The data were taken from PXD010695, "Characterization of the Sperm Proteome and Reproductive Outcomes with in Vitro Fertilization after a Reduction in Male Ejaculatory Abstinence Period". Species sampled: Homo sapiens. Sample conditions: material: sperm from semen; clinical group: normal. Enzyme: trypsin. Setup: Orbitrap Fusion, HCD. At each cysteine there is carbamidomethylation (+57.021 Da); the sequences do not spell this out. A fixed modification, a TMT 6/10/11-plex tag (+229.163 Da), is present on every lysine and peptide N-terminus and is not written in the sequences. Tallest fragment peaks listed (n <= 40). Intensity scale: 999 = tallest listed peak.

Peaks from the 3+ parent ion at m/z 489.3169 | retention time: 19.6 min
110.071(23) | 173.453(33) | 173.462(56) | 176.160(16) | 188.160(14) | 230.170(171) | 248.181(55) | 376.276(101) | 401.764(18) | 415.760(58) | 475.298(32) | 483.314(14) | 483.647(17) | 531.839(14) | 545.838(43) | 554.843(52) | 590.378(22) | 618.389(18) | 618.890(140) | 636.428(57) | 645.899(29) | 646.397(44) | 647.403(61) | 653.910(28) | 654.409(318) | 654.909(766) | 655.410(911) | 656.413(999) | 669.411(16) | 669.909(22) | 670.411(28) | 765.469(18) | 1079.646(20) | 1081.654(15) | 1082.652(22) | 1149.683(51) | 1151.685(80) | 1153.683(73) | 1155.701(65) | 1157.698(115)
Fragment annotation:
376.276	y1 +K
636.428	y3 +FL
765.469	y4 +E
590.378	y6++ +GK
415.760	b4++
545.838	b6++ +FL
483.314	precursor-H2O+++
230.170	cleaved tag
483.647	precursor-H2O+++ 13C
Shortlist:
- GGKEFLK [90%]
Mods: only the fixed ones | Calculated mass: 1464.9273 Da | Precursor error: +1.1 ppm | Bonds covered: 4 of 6 | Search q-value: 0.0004 | Protein match: Carnitine O-palmitoyltransferase 2, mitochondrial (CPT2, P23786) | Taxon: Homo sapiens | Measured neutral mass: 1464.929 Da